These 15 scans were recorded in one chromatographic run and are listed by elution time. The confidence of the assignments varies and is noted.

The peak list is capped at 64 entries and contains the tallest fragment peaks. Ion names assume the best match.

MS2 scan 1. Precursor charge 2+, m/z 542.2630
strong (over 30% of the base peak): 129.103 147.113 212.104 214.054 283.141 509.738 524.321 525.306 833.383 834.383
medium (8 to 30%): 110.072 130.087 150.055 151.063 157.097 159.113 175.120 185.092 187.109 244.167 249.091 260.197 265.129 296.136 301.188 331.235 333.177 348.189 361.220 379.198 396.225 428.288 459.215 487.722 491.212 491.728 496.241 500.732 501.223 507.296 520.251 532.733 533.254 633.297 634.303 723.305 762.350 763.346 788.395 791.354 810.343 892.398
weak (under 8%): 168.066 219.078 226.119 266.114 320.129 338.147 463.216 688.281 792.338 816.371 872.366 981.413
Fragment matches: no assignments
Top hit: no confident match

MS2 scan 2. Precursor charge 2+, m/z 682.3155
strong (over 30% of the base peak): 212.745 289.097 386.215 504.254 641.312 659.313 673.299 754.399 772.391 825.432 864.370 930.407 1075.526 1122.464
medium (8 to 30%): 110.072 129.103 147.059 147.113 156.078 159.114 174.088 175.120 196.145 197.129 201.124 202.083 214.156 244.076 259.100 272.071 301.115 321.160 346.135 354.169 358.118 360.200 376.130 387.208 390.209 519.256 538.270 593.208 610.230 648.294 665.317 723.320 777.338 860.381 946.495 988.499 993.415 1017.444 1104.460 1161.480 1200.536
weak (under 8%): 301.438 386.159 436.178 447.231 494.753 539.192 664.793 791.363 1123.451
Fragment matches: no assignments
Top hit: no confident match

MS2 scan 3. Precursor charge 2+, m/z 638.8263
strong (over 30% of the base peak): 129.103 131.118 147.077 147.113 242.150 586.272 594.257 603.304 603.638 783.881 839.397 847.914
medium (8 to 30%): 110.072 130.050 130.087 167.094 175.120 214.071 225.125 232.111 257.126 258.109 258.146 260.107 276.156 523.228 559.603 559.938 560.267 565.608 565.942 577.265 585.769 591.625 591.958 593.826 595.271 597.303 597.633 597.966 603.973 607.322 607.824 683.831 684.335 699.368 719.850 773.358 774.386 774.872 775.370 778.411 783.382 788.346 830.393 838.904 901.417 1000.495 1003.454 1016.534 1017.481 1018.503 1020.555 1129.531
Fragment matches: 147.113 y1; 276.156 y2; 1016.534 y8; 260.107 b2; 773.358 b6; 901.417 b7; 1000.495 b8; 1129.531 b9; 129.103 y1-H2O; 130.087 y1-NH3; 258.146 y2-H2O; 232.111 a2
Top hit: MQELRDQVEK selected as M+1
P(correct): 65%

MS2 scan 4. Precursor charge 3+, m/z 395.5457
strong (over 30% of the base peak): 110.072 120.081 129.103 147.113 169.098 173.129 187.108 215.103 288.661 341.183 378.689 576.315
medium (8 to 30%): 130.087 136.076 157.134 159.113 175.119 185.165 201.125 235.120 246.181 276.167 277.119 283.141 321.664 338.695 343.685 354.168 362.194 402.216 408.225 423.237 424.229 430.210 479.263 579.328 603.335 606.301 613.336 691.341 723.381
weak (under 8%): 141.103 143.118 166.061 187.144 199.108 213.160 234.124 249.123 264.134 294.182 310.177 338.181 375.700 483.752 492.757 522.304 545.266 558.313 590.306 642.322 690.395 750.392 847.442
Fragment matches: 147.113 y1; 310.177 y2; 613.336 y5; 750.392 y6; 375.700 y6++; 847.442 y7; 424.229 y7++; 492.757 y8++; 201.125 b2; 338.181 b3; 129.103 y1-H2O; 130.087 y1-NH3; 173.129 a2; 110.072 imm(H); 120.081 imm(F); 136.076 imm(Y)
Top hit: SLHPHGVFYK
P(correct): 85%
Monoisotopic mass: 1183.6138 Da
Mass error: +1.2 ppm
From protein: ferroxidase (hephl1a, X1WD76)
Residues the ladder does not order: S1-L2, G6-F8

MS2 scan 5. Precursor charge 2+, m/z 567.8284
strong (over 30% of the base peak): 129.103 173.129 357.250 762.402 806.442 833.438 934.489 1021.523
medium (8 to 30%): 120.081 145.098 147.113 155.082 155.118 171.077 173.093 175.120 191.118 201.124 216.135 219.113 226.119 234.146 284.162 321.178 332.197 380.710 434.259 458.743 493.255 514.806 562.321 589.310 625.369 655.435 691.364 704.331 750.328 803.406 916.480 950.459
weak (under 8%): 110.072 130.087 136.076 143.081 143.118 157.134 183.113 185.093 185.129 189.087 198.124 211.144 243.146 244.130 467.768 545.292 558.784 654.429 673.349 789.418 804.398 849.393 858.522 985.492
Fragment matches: 806.442 y7; 467.768 y8++; 201.124 b2; 691.364 y6-H2O; 789.418 y7-NH3; 183.113 b2-H2O; 173.129 a2; 136.076 imm(Y)
Top hit: LSKPATLNKY
P(correct): 35%

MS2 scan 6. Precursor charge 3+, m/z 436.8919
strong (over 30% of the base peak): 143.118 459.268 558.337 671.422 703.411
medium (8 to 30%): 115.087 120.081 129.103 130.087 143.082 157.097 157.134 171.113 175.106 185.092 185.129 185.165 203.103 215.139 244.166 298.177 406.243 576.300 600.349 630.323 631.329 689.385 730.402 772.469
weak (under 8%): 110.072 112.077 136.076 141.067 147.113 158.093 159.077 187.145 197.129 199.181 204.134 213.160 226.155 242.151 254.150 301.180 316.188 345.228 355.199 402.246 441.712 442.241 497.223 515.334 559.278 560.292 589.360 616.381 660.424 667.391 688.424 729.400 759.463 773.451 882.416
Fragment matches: no assignments
Top hit: no peptide assigned

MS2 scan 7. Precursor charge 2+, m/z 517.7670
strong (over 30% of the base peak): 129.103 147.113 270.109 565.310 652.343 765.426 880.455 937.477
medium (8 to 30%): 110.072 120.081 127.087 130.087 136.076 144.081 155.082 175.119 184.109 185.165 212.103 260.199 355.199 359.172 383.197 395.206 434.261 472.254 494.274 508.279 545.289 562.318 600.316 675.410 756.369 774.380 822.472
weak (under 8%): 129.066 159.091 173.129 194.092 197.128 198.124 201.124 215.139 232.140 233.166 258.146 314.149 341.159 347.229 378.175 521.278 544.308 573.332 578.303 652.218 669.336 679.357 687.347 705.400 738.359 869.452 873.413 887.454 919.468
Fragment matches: 175.119 y1; 232.140 y2; 395.206 y3; 494.274 y4; 565.310 y5; 652.343 y6; 765.426 y7; 880.455 y8; 937.477 y9; 155.082 b2; 270.109 b3; 383.197 b4; 378.175 y3-NH3; 919.468 y9-H2O; 127.087 a2; 355.199 a4; 173.129 int(LS-CO); 201.124 int(LS); 258.146 int(SAV); 136.076 imm(Y)
Top hit: PGDLSAVYGR
P(correct): 99%
Monoisotopic mass: 1033.5193 Da
Mass error: +0.2 ppm
From protein: Alpha-amylase (amy2a, Q6P5J0)
Residues the ladder does not order: none

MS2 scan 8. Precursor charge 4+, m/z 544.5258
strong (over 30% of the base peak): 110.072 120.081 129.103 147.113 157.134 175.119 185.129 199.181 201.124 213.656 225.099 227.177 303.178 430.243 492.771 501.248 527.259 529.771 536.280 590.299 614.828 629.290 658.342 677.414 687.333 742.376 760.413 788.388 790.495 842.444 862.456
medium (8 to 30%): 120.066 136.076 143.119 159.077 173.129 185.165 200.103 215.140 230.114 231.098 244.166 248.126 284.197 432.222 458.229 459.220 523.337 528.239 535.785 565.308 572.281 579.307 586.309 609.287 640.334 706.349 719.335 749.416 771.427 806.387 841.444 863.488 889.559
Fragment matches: 175.119 y1; 303.178 y2; 432.222 y3; 719.335 y6; 215.140 b2; 529.771 b9++; 579.307 b10++; 614.828 b11++; 572.281 y5-H2O; 110.072 imm(H)
Top hit: LTVHLGEH(+57.02)NVAVEEGTEQR
P(correct): 40%
Close rivals: LTVH(+57.02)LGEHNVAVEEGTEQR [20%]; LTVHLGE(+57.02)HNVAVEEGTEQR [15%]

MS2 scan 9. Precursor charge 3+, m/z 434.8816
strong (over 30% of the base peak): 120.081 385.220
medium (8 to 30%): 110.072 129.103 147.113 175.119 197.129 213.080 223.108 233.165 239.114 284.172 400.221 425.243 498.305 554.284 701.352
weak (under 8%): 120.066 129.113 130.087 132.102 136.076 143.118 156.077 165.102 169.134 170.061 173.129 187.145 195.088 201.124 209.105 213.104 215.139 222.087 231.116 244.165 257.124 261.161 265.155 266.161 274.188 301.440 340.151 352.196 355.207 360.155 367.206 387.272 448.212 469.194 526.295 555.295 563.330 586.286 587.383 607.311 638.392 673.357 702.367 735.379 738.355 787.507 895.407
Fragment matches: 147.113 y1; 244.165 y2; 563.330 y4; 735.379 y6; 895.407 y7; 448.212 y7++; 261.161 b2; 129.103 y1-H2O; 130.087 y1-NH3; 233.165 a2; 120.081 imm(F); 129.113 imm(R); 136.076 imm(Y)
Top hit: FIFC(+57.02)GDYRPK
P(correct): 75%

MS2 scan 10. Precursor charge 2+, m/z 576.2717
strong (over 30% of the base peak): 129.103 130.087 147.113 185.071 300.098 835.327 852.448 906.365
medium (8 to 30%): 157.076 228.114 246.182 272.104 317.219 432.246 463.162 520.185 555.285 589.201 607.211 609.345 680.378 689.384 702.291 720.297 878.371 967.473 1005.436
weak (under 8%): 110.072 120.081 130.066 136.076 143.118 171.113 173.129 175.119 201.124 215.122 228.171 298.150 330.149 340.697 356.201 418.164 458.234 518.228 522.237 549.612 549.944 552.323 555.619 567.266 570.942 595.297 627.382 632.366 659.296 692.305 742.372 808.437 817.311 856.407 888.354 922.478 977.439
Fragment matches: 147.113 y1; 246.182 y2; 317.219 y3; 432.246 y4; 632.366 y6; 520.185 b5; 607.211 b6; 720.297 b7; 835.327 b8; 906.365 b9; 1005.436 b10; 129.103 y1-H2O; 130.087 y1-NH3; 228.171 y2-H2O; 589.201 b6-H2O; 702.291 b7-H2O; 817.311 b8-H2O; 888.354 b9-H2O; 692.305 a7; 878.371 a9; 977.439 a10; 567.266 precursor-H2O++; 143.118 int(AV-CO); 171.113 int(AV); 173.129 int(SI-CO); 201.124 int(SI)
Top hit: (+43.01)-M(+15.99)AGSNSIDAVK
P(correct): 85%
Monoisotopic mass: 1150.5288 Da
Mass error: +0.0 ppm
From protein: Tropomyosin alpha-3 chain isoform X5 (tpm3, A0AC58HXM2)
Residues the ladder does not order: M1-N5

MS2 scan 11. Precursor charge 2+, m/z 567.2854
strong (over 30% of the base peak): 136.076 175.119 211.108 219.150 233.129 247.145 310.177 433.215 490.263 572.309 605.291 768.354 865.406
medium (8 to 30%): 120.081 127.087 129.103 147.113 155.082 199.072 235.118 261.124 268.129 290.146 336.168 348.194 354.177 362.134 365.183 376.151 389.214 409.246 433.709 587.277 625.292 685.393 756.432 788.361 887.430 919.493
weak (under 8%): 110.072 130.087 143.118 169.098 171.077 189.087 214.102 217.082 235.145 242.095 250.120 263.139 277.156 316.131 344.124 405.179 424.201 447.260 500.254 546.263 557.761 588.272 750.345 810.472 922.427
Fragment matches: 354.177 y3; 625.292 y6; 788.361 y7; 887.430 y8; 247.145 b2; 336.168 y3-H2O; 219.150 a2; 110.072 imm(H); 120.081 imm(F); 136.076 imm(Y)
Top hit: VFVYGDVPHT
P(correct): 65%

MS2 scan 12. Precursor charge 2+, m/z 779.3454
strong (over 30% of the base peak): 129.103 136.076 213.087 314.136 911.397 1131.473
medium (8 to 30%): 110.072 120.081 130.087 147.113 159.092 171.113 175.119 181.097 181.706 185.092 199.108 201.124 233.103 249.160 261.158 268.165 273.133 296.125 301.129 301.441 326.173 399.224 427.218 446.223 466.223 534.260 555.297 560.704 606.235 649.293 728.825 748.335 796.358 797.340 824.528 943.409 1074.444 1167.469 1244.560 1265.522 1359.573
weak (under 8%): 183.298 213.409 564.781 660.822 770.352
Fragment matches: 175.119 y1; 534.260 y5; 649.293 y6; 796.358 y7; 911.397 y8; 1074.444 y9; 1131.473 y10; 1244.560 y11; 1359.573 y12; 728.825 y13++; 199.108 b2; 314.136 b3; 427.218 b4; 181.097 b2-H2O; 296.125 b3-H2O; 466.223 b5-H2O; 171.113 a2; 399.224 a4; 770.352 precursor-H2O++; 185.092 int(PD-CO); 213.087 int(PD); 326.173 int(PDL); 120.081 imm(F); 136.076 imm(Y)
Top hit: TPDLGYDFDTNSGR
P(correct): 99%
Monoisotopic mass: 1556.6743 Da
Mass error: +1.2 ppm
From protein: Xanthine dehydrogenase/oxidase (xdh, E7F022)
Residues the ladder does not order: T10-G13

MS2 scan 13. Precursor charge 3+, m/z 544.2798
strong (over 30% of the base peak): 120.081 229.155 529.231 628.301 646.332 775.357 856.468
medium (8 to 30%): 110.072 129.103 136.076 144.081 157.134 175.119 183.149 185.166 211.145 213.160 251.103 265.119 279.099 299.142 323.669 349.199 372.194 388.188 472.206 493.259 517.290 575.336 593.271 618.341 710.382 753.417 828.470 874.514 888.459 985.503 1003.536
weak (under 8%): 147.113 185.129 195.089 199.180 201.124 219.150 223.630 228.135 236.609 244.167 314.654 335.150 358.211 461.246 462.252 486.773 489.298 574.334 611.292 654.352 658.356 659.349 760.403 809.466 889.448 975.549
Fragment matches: no assignments
Top hit: no peptide assigned

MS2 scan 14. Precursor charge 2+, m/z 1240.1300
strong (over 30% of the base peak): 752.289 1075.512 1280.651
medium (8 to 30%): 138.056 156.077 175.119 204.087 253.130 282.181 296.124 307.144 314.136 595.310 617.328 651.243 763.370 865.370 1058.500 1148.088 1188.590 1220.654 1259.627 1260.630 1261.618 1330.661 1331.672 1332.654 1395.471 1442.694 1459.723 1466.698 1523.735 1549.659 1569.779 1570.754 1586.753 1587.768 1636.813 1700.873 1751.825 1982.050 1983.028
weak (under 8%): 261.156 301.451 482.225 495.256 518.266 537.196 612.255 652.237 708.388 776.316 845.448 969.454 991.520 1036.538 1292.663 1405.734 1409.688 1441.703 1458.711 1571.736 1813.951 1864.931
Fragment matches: 307.144 y2; 537.196 y4; 651.243 y5; 752.289 y6; 865.370 y7; 1075.512 y9; 1188.590 y10; 1259.627 y11; 1330.661 y12; 1458.711 y13; 1586.753 y14; 1058.500 y9-NH3; 1441.703 y13-NH3; 1569.779 y14-NH3; 763.370 b8-NH3; 282.181 int(PAL); 296.124 int(PDT-H2O); 314.136 int(PDT); 482.225 int(PDTPA); 595.310 int(PDTPAL); 1331.672 y12 13C; 1442.694 y13-NH3 13C; 1459.723 y13 13C; 1587.768 y14 13C
Top hit: NAPDTPALLQQAALPLLTNDDC(+57.02)K
P(correct): 99%
Monoisotopic mass: 2478.2424 Da
Mass error: +1.2 ppm
From protein: chymotrypsin (ctrb.1, Q7SX97)
Residues the ladder does not order: N1-L9, P15-L16, C22-K23

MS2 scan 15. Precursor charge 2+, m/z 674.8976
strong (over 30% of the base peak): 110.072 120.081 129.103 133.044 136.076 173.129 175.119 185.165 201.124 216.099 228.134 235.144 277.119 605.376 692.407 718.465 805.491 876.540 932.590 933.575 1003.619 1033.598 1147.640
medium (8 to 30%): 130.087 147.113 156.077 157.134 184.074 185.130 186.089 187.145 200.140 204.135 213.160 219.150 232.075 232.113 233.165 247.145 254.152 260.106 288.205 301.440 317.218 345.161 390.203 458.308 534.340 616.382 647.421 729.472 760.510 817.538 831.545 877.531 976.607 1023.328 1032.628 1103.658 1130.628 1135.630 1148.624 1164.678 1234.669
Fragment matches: 175.119 y1; 288.205 y2; 534.340 y4; 647.421 y5; 760.510 y6; 831.545 y7; 932.590 y8; 1003.619 y9; 185.130 b2; 345.161 b3; 157.134 a2; 120.081 imm(F); 133.044 imm(C(cam))
Top hit: LAC(+57.02)ATALLFVLR selected as M+1
P(correct): 99%
Monoisotopic mass: 1346.7744 Da
From protein: Arachidonate--CoA ligase (slc27a4, Q567D7)
Residues the ladder does not order: L1-A2, F9-V10

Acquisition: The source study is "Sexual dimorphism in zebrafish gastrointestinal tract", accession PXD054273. Source species: Danio rerio. Recorded for this sample: material: gastrointestinal tract. The protein sample was treated with trypsin for digestion. Instrument used: Q Exactive HF. Fragmentation used: HCD.